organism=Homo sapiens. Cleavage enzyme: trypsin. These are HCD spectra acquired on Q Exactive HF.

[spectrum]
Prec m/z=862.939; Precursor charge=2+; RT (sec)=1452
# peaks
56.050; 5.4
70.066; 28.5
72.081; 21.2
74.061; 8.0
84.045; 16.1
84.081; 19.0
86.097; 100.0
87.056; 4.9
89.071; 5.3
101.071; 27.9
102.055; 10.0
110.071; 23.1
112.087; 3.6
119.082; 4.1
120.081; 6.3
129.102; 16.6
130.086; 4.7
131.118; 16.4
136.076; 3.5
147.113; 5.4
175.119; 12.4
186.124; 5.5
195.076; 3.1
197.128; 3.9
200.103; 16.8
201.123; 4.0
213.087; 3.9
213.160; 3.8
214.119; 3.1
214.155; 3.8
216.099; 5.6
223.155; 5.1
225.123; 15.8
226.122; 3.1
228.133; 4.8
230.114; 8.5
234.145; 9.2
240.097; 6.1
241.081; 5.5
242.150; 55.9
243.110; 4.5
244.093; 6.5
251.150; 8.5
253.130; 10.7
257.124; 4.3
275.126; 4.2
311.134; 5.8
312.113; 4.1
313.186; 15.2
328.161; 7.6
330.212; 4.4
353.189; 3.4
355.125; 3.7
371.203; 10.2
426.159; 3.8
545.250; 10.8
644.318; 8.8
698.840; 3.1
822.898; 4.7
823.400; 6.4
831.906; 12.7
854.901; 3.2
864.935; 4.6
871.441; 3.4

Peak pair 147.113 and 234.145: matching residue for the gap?
Peak-to-peak difference 87.032; matches serine (S), residue mass 87.032.

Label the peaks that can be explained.
y1+: 147.11
y2+: 234.15
y3+: 371.20
y4+: 545.25
y5+: 644.32
y7+: 871.44
b2+: 242.15
b3+: 313.19
y1-H2O+: 129.10
y1-NH3+: 130.09
y3-H2O+: 353.19
b2-NH3+: 225.12
a2+: 214.16
internal VN-CO: 186.12
internal QA: 200.10
internal IV: 213.16
internal VN: 214.12
internal QD-CO: 216.10
internal NI: 228.13
internal QD: 244.09
internal QQ: 257.12
internal C(pam)H: 312.11
internal QAQ: 328.16
imm(V): 72.08
imm(Q-NH3): 84.05
imm(K-NH3): 84.08
imm(L/I): 86.10
imm(N): 87.06
imm(Q): 101.07
imm(H): 110.07

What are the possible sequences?
LQAQQDAVNIVC(pam)HSK
Probability correct: 0.99

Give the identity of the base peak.
The peak at m/z 86.097 belongs to imm(L/I), i.e. the immonium ion of leucine or isoleucine.